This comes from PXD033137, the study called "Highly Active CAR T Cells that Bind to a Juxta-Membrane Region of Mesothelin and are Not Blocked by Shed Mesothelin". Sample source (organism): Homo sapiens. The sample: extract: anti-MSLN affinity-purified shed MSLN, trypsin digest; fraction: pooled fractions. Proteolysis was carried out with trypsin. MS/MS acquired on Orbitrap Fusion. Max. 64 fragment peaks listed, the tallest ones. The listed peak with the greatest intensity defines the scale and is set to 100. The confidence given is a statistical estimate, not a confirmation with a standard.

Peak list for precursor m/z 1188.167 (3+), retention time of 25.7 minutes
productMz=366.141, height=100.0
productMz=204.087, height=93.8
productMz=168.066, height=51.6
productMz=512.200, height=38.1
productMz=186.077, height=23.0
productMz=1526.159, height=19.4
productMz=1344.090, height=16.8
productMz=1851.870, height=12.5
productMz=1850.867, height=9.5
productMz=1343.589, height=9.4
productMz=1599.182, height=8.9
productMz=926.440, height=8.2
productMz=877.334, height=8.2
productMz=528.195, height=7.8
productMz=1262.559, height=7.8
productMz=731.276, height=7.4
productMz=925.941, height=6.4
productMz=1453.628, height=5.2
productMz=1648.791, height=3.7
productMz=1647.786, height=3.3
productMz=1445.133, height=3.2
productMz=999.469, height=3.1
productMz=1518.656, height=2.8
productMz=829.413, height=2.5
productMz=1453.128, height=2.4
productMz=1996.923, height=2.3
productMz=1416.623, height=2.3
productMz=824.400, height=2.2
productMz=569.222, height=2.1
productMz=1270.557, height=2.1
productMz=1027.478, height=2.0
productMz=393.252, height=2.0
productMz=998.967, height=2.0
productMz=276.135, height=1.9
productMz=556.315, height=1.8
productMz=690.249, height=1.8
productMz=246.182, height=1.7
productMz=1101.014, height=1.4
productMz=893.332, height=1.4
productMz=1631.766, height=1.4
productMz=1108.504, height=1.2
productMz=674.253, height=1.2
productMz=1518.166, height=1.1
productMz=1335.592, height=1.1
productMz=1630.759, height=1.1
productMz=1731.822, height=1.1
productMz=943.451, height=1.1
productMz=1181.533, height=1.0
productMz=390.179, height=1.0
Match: LAFQNMNGSEYFVK, glycosylated (about 1915 Da of glycan, composition uncertain) (90%)
Precursor neutral mass: 3561.479 Da
Annotated peaks:
ion	m/z
oxonium HexNAc-2H2O	168.066
oxonium HexNAc-H2O	186.077
oxonium HexNAc	204.087
y2	246.182
int. FQ	276.135
oxonium HexHexNAc	366.141
int. FQN	390.179
y3	393.252
oxonium HexHexNAcFuc	512.200
oxonium Hex2HexNAc	528.195
y4	556.315
Y0^2	824.400
y7	829.413
Y1^2	925.941
Y1^2+i	926.440
y8	943.451
Y1+Fuc^2	998.967
Y1+Fuc^2+i	999.469
Y2^2	1027.478
Y3^2	1108.504
Y5^2	1270.557
Y0	1647.786
Y0+i	1648.791
Y1	1850.867
Y1+i	1851.870
Y1+Fuc	1996.923